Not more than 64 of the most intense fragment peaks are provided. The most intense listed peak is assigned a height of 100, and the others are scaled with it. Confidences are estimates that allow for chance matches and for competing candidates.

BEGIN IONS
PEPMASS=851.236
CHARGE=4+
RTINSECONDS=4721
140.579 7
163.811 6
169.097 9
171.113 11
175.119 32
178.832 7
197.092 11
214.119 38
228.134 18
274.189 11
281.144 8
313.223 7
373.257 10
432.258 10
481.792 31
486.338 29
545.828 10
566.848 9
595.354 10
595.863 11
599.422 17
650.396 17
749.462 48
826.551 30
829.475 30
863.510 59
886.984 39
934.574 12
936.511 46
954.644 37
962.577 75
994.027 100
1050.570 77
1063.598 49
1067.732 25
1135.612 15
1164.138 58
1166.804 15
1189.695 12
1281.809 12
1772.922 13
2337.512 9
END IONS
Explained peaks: y1 at 175.119, y2 at 274.189, y3 at 373.257, y4 at 486.338, y5 at 599.422, y7 at 826.551, y8 at 954.644, y9 at 1067.732, y10 at 1166.804, y11 at 1281.809, y13++ at 749.462, y14++ at 829.475, y15++ at 886.984, y16++ at 936.511, y17++ at 994.027, y18++ at 1050.570, y20++ at 1135.612, y21++ at 1164.138, y29+++ at 1063.598, b2 at 214.119, b8 at 863.510, b8++ at 432.258, b9 at 962.577, b9++ at 481.792, b11++ at 566.848, b12 at 1189.695, b12++ at 595.354, b2-NH3 at 197.092, internal-IG at 171.113, internal-NL at 228.134, internal-PSRLPV at 650.396
Peptide call: VNPSRLPVVIGGLLDVDC(+57.02)SEDVIKNLILVVR (confidence 99%)
Species: Homo sapiens
Order not fixed by the main ion series: V1-N2, P3-V8, S19-E20, N25-L26

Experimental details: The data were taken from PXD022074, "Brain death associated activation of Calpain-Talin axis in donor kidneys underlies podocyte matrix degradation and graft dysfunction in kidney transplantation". The biological source of the sample is Homo sapiens. The sample: run type: fraction series; material: kidney cortex biopsy, pooled; fraction: gel slice 06. Digestion protease: trypsin. Acquisition instrument: Q Exactive HF.